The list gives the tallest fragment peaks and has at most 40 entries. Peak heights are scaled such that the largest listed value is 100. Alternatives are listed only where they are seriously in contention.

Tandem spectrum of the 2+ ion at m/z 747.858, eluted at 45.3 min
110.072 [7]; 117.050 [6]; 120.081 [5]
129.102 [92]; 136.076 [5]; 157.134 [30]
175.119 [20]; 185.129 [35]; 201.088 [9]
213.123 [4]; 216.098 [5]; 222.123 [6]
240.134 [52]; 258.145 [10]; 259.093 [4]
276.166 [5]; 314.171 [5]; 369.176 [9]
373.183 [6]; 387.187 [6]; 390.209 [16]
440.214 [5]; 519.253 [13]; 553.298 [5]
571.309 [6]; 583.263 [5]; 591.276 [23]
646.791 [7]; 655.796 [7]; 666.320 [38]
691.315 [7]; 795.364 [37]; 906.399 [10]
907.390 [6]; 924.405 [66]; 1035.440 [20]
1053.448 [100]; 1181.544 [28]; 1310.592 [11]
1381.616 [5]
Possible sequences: no peptide assigned
Neutral mass: 1493.701 Da

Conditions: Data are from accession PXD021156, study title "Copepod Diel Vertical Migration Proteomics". Proteins were subjected to digestion with trypsin. Acquisition: HCD on Q Exactive.